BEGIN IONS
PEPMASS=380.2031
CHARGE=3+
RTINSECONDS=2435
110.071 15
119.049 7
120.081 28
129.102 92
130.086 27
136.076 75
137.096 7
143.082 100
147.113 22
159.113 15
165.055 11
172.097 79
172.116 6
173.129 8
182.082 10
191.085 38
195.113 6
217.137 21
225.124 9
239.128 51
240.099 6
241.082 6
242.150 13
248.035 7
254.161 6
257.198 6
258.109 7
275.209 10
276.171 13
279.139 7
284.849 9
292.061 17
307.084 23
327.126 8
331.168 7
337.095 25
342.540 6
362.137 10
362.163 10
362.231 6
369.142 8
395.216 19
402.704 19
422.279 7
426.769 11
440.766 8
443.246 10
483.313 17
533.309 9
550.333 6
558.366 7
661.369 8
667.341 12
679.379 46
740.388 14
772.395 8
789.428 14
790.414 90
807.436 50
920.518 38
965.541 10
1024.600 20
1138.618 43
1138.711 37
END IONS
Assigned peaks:
y1: 147.11
y2: 275.21
y3: 422.28
y4: 550.33
y5: 679.38
y6: 807.44
y7: 920.52
y1-H2O: 129.10
y1-NH3: 130.09
y2-H2O: 257.20
y4-NH3: 533.31
y5-H2O: 661.37
y6-H2O: 789.43
y6-NH3: 790.41
y6-H2O^2: 395.22
a2: 191.09
imm F: 120.08
Match: SMIQEQFKK - 99%
Monoisotopic mass: 1137.5852 Da
Matched intensity: 38%
Cleavages seen: 7 of 8
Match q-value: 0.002
From protein: Alpha-adducin (ADD1, P35611)
Position in protein: 73-81
Organism: Homo sapiens
Precursor neutral mass: 1137.587 Da

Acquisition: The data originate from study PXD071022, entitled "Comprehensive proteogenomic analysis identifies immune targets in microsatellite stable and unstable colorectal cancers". Sample source (organism): Homo sapiens. Conditions of this sample: material: primary tumor tissue (colon); clinical group: colorectal adenocarcinoma; extract: HLA class I peptides (W6/32 immunoprecipitation). The peptides were analyzed without enzymatic digestion. Data acquired on Orbitrap Ascend.